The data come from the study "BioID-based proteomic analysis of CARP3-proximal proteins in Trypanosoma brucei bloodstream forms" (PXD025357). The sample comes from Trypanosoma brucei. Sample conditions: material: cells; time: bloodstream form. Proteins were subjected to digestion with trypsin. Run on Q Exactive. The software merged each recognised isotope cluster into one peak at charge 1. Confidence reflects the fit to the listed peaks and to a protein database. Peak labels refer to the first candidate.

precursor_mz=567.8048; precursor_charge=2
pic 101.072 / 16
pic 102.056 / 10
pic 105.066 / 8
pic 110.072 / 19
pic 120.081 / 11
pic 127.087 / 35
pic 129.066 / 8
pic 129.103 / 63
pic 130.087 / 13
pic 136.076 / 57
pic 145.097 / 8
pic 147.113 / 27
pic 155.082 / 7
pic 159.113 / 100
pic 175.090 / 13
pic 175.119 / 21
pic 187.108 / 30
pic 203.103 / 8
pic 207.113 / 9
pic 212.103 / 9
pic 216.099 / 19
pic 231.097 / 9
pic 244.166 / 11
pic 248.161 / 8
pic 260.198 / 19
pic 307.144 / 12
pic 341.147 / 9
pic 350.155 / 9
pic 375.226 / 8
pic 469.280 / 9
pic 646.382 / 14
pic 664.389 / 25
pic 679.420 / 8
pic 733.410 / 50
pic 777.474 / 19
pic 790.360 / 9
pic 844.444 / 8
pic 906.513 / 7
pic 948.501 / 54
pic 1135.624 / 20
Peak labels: 101.072 [Q immonium] | 129.103 [y1-H2O] | 130.087 [y1-NH3] | 147.113 [y1] | 159.113 [a2] | 187.108 [b2] | 216.099 [internal SQ] | 260.198 [y2] | 375.226 [y3] | 646.382 [y6] | 733.410 [y7] | 844.444 [y8-NH3] | 948.501 [y9]
Interpretation: SVSQSSALDLK
Confidence: 0.99
Mods: none
Mass error: +2.0 ppm
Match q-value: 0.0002
Protein: Sec16 Sec23-binding domain-containing protein (Tb03.28C22.610, Q57WC1)
Species: Trypanosoma brucei
Observed mass: 1133.595 Da
Residues the ladder does not order: S1-V2, S3-Q4, S6-L8